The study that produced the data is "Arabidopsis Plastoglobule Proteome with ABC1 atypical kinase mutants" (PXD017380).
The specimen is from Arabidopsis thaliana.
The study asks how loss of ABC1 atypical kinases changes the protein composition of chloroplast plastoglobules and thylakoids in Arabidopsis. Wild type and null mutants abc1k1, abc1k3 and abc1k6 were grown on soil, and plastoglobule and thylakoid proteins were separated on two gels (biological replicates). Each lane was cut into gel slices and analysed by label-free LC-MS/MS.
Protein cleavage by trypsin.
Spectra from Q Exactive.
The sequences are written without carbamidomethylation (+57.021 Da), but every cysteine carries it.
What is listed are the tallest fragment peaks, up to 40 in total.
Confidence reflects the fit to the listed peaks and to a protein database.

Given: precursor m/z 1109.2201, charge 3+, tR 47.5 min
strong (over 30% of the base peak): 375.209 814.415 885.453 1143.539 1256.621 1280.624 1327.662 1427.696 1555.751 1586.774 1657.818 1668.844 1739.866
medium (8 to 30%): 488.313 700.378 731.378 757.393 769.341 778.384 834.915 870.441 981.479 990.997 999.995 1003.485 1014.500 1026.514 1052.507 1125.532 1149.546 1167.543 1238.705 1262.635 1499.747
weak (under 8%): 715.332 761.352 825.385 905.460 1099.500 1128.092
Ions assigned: y_3 at 375.21; y_6 at 700.38; b_6 at 731.38; y_7 at 757.39; b_13 2+ at 778.38; y_8 at 814.42; b_14 2+ at 834.92; b_15 2+ at 870.44; y_9 at 885.45; b_8 at 981.48; b_18-H2O 2+ at 991.00; b_18 2+ at 1000.00; y_10 at 1014.50; b_19-H2O 2+ at 1026.51; b_9 at 1052.51; y_11-H2O at 1125.53; y_11 at 1143.54; b_10 at 1167.54; y_12 at 1256.62; b_11 at 1280.62; y_13 at 1327.66; b_12 at 1427.70; y_15 at 1499.75; b_13 at 1555.75; y_16 at 1586.77; y_17 at 1657.82; b_14 at 1668.84; b_15 at 1739.87
Top candidate: DKYPNISYADLFQLASATAIEEAGGPDIPMK
Confidence: 99%
Mods: none; Elemental formula: C149H229N35O49S; Monoisotopic mass: 3324.6224 Da; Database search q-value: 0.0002; Order not shown by the fragments: D1-I6, S7-Y8, A17-T18, P26-I28, P29-K31